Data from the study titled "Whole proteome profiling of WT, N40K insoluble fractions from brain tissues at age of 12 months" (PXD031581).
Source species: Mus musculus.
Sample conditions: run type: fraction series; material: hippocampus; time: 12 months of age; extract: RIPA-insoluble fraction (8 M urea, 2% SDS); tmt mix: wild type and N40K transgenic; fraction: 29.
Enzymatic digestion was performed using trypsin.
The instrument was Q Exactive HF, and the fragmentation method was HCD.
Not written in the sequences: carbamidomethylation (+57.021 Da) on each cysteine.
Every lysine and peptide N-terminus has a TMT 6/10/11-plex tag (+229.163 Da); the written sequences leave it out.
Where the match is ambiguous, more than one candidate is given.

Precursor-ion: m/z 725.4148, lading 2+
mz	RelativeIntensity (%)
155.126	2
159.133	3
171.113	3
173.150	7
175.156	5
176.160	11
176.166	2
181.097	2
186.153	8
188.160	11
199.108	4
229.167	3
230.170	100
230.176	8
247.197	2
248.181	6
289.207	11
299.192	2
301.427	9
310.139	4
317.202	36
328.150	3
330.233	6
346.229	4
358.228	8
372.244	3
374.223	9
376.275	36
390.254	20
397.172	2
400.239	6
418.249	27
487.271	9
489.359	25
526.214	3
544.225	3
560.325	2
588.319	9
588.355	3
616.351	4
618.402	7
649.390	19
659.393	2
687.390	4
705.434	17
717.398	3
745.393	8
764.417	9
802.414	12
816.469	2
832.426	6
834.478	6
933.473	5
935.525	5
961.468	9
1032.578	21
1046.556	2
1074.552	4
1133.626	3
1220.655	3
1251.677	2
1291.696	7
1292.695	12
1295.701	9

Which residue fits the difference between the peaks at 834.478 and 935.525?
Spacing 101.047 -> threonine (T), residue mass 101.048.

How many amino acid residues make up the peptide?
It has 9 residues.

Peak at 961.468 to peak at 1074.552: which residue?
A residue mass of 113.084, that of leucine or isoleucine (L/I), matches the observed gap of 113.084.

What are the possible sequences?
STPTESELK
Match confidence: secure, 99%

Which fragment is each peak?
230.17 [cleaved tag] | 376.28 [y1+] | 317.20 [b1+] | 418.25 [b2+] | 489.36 [y2+] | 1032.58 [y7+] | 390.25 [a2+] | 705.43 [y4+] | 289.21 [a1+] | 961.47 [b7+] | 745.39 [b5+] | 618.40 [y3+] | 834.48 [y5+] | 832.43 [b6+] | 400.24 [b2-H2O+] | 933.47 [a7+] | 935.53 [y6+] | 616.35 [b4+] | 199.11 [TP internal] | 310.14 [PTE-H2O internal] | 1074.55 [b8+] | 328.15 [PTE internal] | 544.23 [PTESE internal] | 717.40 [a5+] | 171.11 [TP-CO internal] | 588.36 [a4+] | 1133.63 [y8+] | 181.10 [TP-H2O internal] | 816.47 [y5-H2O+] | 1046.56 [a8+]
Likely co-fragmented peptide: QETVDCLK/2 at m/z 725.90, with 487.27 [b2+] | 588.32 [b3+] | 649.39 [y3+] | 687.39 [b4+] | 764.42 [y4+] | 802.41 [b5+]